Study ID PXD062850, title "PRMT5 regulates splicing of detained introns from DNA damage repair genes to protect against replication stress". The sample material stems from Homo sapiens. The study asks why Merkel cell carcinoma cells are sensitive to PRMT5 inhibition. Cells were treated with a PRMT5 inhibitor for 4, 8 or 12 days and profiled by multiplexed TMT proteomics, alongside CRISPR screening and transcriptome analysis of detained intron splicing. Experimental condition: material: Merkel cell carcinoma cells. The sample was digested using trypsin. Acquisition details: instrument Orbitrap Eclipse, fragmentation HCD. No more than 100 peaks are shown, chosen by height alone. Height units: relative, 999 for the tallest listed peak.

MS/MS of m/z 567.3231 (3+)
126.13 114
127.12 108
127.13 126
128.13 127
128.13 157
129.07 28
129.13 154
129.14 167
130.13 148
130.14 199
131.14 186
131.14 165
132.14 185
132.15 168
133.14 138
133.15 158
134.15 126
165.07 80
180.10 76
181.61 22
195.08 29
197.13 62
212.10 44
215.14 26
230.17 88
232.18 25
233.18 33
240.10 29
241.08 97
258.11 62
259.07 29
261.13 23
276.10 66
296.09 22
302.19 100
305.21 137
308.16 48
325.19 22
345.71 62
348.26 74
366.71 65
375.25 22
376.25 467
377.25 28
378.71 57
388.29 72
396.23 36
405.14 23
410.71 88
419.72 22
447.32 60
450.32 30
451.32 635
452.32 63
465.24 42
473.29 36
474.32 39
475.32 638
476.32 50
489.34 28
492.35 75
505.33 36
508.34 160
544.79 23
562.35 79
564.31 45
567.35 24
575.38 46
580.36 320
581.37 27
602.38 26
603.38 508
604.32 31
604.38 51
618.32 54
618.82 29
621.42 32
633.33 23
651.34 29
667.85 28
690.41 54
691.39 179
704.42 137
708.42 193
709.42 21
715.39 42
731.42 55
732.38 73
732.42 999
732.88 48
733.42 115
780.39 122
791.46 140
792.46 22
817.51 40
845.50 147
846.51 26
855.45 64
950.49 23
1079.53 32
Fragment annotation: y1 451.32, y2 580.36, y3 708.42, y4 855.45, b1 376.25, b2 475.32, b3 603.38, b4 732.42, b5 845.50, y2-H2O 562.35, y3-H2O 690.41, y3-NH3 691.39, y3-H2O^2+ 345.71, y4-CH4SO 791.46, y4-NH3^2+ 419.72, y7-H2O^2+ 604.32, b4-NH3 715.39, a1 348.26, a2 447.32, a3 575.38, a4 704.42, a5 817.51, internal-QE-H2O 240.10, internal-QE 258.11, internal-IM[Oxidation] 261.13, internal-M[Oxidation]Q 276.10, internal-M[Oxidation]QE 405.14, whole tag 305.21, reporter 126.13, reporter 127.12, reporter 127.13, reporter 128.13, reporter 128.13, reporter 129.13, reporter 129.14, reporter 130.13, reporter 130.14, reporter 131.14, reporter 131.14, reporter 132.14, reporter 132.15, reporter 133.14, reporter 133.15, reporter 134.15, b1 M+1 377.25, y1 M+1 452.32, b2 M+1 476.32, y2 M+1 581.37, b3 M+1 604.38, y3 M+1 709.42, b4 M+1 733.42, y4-CH4SO M+1 792.46, b5 M+1 846.51
Possible peptides:
  [TMTpro]-AVQEIM[Oxidation]QEK[TMTpro] - near certain
Modified residues: a TMTpro tag on the N-terminus, oxidation on M6 and a TMTpro tag on K9; Molecular formula: C61[13C]14H128N14[15N]4O23S; Monoisotopic mass: 1698.9472 Da; Precursor mass error: +0.2 ppm; Bond coverage: 8 of 8; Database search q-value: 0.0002; Species: Homo sapiens; Stretches of unproven order: none